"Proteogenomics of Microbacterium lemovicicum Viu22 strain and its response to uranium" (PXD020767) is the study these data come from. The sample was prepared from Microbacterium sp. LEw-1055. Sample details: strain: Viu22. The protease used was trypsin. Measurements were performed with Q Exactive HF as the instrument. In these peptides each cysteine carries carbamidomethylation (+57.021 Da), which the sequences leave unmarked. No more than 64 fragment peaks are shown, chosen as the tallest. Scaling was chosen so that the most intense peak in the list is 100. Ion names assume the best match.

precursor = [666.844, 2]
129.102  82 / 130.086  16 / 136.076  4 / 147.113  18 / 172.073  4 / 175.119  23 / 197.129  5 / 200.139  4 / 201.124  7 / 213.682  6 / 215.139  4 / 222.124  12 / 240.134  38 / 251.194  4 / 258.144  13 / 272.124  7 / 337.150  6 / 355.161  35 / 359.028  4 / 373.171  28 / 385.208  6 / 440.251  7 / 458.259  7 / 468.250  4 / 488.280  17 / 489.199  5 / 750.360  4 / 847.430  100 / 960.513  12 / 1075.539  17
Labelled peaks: 847.430 = y(7), 240.134 = b(2)-H2O, 355.161 = b(3)-H2O, 373.171 = b(3), 175.119 = y(1), 488.280 = y(4), 1075.539 = y(9), 258.144 = b(2), 960.513 = y(8), 489.199 = int(PFDE), 468.250 = b(4)-H2O
First choice: EKDIPFDELAR [confident]
Mods: none
Chemical formula: C59H93N15O20
Intensity explained: 59%